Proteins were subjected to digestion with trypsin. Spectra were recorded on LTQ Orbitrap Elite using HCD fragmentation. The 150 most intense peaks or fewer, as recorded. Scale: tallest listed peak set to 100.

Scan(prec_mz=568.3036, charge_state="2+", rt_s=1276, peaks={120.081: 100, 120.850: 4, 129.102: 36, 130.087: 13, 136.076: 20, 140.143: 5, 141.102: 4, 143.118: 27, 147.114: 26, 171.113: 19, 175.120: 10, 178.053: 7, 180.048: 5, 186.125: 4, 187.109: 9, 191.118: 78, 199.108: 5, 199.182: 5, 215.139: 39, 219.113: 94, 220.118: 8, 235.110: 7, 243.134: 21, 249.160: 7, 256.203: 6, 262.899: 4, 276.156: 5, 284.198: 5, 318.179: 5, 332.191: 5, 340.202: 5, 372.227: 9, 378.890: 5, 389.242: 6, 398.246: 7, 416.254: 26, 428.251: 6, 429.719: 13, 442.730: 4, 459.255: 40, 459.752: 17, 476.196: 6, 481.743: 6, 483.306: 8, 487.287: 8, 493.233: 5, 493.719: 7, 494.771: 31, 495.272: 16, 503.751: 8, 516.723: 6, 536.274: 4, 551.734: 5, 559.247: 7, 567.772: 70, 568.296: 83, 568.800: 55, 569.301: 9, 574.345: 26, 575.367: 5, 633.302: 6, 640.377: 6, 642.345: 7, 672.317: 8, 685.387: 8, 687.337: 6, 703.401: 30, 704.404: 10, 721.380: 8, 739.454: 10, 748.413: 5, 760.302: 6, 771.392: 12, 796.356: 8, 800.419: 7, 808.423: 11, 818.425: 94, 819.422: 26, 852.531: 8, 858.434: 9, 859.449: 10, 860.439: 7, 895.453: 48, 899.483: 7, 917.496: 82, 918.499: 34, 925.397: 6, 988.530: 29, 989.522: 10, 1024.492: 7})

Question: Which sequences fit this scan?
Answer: FAVDQ(deam)GKLEK
Certainty: high

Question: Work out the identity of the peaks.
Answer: Imm-F 120.081 | y(1)-H2O 129.102 | y(1)-NH3 130.087 | internal AV-CO 143.118 | y(1) 147.114 | internal AV 171.113 | internal GK 186.125 | a(2) 191.118 | internal LE-CO 215.139 | b(2) 219.113 | b(2) isotope 220.118 | internal LE 243.134 | y(2) 276.156 | b(3) 318.179 | y(3) 389.242 | internal Q(deam)GKL 428.251 | y(8)(2+) 459.255 | y(8)(2+) isotope 459.752 | y(9)(2+) 494.771 | y(9)(2+) isotope 495.272 | y(6)-H2O 685.387 | y(6) 703.401 | y(6) isotope 704.404 | y(7)-H2O 800.419 | y(7) 818.425 | y(7) isotope 819.422 | b(8) 860.439 | y(8)-H2O 899.483 | y(8) 917.496 | y(8) isotope 918.499 | y(9) 988.530

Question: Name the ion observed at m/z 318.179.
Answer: m/z 318.179 is due to b(3), that is, the first 3 residues (FAV), charge 1+.

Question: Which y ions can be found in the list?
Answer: y1, y2, y3, y6, y7, y8 and y9.

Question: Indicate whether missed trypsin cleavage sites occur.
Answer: The peptide has 1, after K7.

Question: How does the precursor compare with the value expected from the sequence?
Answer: The theoretical m/z is 568.3033, which gives an error of +0.5 ppm.